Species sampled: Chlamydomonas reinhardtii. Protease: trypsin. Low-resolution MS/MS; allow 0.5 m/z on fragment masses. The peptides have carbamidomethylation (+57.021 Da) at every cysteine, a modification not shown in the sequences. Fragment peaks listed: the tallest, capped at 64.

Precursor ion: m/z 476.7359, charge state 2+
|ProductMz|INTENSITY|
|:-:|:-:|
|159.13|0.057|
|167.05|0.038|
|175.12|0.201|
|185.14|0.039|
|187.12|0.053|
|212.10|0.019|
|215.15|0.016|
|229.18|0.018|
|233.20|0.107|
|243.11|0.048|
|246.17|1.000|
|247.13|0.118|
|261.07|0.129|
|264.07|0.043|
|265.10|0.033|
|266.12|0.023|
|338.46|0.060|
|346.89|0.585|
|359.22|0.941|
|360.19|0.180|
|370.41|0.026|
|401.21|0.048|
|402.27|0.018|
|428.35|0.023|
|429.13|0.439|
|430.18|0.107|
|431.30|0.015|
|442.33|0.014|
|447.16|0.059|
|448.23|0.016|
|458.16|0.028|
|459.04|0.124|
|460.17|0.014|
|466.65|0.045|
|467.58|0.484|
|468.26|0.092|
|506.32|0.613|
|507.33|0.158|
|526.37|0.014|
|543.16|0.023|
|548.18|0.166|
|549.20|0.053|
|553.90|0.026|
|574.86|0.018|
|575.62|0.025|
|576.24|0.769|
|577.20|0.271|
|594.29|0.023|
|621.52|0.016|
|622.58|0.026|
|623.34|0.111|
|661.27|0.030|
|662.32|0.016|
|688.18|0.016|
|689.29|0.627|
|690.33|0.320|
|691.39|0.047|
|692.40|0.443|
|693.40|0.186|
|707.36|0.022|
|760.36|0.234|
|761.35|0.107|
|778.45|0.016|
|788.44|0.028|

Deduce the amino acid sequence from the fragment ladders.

The precursor is at m/z 476.7359, its charge is 2+, and its neutral mass is 951.457 Da.

For the y series, read from the C-terminus and start from water plus a proton (19.018):
y1 175.12: +156.10 = R
y2 246.17: +71.05 = A
y3 359.22: +113.05 = L/I
y4 506.32: +147.10 = F
y5 692.40: +186.08 = W
Delta mass, final y ion to intact peptide (MH+): 260.06 = a gap consistent with E + M, or F + L/I, or L/I + M(+15.99), or P + Y

Here is the b series, read from the N-terminus and starting from a proton (1.007):
b2 261.07: +260.06 = a gap consistent with E + M, or F + L/I, or L/I + M(+15.99), or P + Y
b3 447.16: +186.09 = W
b4 594.29: +147.13 = F
b5 707.36: +113.07 = L/I
The gap from the last b ion to the whole peptide (MH+, less water) is 227.09, which corresponds to a gap consistent with A + R, or K/Q + V, or L/I + N

That gives {260.06}WFLAR; these steps do not settle the rest. L is written for L/I.

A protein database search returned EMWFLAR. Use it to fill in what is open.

260.06: EM, 260.083 by calculation
Calculated mass 951.464 Da; observed 951.457 Da.

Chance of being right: 0.99
Peaks accounted for:
159.13: W immonium
175.12: y1
233.20: a2
243.11: b2-H2O
246.17: y2
261.07: b2
346.89: y5++
359.22: y3
360.19: y3 isotope
429.13: b3-H2O
430.18: b3-H2O isotope
447.16: b3
448.23: b3 isotope
467.58: parent-H2O++
506.32: y4
507.33: y4 isotope
576.24: b4-H2O
577.20: b4-H2O isotope
594.29: b4
689.29: b5-H2O
690.33: b5-H2O isotope
692.40: y5
693.40: y5 isotope
707.36: b5
760.36: b6-H2O
761.35: b6-H2O isotope